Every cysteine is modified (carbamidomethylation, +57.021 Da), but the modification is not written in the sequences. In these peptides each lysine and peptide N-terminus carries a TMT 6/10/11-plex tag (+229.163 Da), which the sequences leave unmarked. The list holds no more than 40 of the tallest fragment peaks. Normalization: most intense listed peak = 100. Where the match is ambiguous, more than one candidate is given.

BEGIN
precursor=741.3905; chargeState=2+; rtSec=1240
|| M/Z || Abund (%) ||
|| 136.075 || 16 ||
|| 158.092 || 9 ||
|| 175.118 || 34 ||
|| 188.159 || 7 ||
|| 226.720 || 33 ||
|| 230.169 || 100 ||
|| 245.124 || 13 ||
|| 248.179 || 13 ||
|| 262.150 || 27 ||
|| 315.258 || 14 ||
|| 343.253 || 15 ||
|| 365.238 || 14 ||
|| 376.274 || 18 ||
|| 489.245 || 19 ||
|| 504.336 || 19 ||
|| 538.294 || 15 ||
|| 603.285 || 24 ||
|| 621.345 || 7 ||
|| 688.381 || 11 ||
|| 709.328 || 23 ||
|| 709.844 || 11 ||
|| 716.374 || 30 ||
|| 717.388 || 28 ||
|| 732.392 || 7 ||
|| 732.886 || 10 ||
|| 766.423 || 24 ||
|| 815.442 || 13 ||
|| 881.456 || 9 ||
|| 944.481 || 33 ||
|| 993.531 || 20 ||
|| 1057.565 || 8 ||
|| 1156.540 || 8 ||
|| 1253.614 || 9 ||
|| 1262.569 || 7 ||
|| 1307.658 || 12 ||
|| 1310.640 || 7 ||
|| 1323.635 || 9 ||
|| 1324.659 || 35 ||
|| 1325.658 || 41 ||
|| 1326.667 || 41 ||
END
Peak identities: 136.075 Y immonium; 158.092 y1-NH3; 175.118 y1; 230.169 whole tag; 245.124 y2-NH3; 262.150 y2; 489.245 b3; 538.294 y4; 603.285 b4; 688.381 a5; 716.374 b5; 717.388 b5 M+1; 815.442 b6; 944.481 b7; 993.531 y8; 1057.565 b8; 1307.658 b10
Best match: GSDNIVEIYSR
Probability correct: 0.99
Other possibilities: none
Modified residues: only the fixed ones
Molecular formula: C61[13C]4H105N16[15N]O22
Explained intensity: 52%
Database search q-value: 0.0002
Observed mass: 1480.766 Da
Order taken from the database: G1-D3

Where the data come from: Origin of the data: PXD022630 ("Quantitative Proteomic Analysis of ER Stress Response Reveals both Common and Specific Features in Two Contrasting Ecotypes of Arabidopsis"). Source species: Arabidopsis thaliana. Experimental condition: material: whole seedlings. The sample was digested using trypsin. The peptide ions were fragmented by HCD; the mass spectrometer was Q Exactive.